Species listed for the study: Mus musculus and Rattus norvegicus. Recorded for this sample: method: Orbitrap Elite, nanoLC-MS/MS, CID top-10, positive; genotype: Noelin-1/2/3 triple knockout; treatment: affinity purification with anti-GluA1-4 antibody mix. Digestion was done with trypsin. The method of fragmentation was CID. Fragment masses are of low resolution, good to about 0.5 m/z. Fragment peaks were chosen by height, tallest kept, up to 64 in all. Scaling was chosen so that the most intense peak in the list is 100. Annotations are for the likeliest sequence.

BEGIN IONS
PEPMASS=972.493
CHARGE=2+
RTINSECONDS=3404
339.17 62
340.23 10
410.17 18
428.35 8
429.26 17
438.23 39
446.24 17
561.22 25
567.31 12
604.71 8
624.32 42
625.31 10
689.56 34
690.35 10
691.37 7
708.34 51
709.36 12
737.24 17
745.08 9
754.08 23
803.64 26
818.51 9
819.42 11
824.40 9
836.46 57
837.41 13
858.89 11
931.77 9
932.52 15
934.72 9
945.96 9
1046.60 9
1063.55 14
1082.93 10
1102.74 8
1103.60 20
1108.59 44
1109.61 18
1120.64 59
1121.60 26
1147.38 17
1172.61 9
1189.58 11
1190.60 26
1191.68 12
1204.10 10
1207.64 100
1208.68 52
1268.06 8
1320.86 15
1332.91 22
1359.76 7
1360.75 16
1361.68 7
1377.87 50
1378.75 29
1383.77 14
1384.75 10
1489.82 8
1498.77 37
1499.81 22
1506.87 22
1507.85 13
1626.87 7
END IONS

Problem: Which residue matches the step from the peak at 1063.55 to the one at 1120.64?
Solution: Peak-to-peak difference 57.09; matches glycine (G), residue mass 57.02.

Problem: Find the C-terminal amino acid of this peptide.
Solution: Lysine [K].

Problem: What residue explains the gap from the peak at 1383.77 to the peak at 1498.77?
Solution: Gap 115.00: aspartate (D), residue mass 115.03.

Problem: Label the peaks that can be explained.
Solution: 446.24 = y4 | 561.22 = y5 | 708.34 = y6 | 836.46 = y7 | 1063.55 = y9 | 1120.64 = y10 | 1207.64 = y11 | 604.71 = y11^2 | 1377.87 = y13 | 689.56 = y13^2 | 1506.87 = y14 | 754.08 = y14^2 | 803.64 = y15^2 | 339.17 = b3 | 438.23 = b4 | 567.31 = b5 | 624.32 = b6 | 824.40 = b8 | 1108.59 = b11 | 1383.77 = b13 | 1498.77 = b14 | 1626.87 = b15 | 428.35 = y4-18 | 429.26 = y4-17 | 818.51 = y7-18 | 819.42 = y7-17 | 932.52 = y8-17 | 1046.60 = y9-17 | 1102.74 = y10-18 | 1103.60 = y10-17 | 1189.58 = y11-18 | 1190.60 = y11-17 | 1359.76 = y13-18 | 1360.75 = y13-17 | 745.08 = y14-18^2 | 410.17 = a4 | 625.31 = b6 iso1 | 709.36 = y6 iso1 | 837.41 = y7 iso1 | 1109.61 = b11 iso1 | 1121.60 = y10 iso1 | 1191.68 = y11-17 iso1 | 1208.68 = y11 iso1 | 1361.68 = y13-17 iso1 | 1378.75 = y13 iso1 | 1384.75 = b13 iso1 | 1499.81 = b14 iso1 | 1507.85 = y14 iso1

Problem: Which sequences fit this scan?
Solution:
1) [-17.0265]-QVQVEGLSGNIKFDQNGK, high

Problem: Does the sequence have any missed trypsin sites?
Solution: Yes: after K12 (1 in all).

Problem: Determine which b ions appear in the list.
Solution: b3, b4, b5, b6, b8, b11, b13, b14 and b15.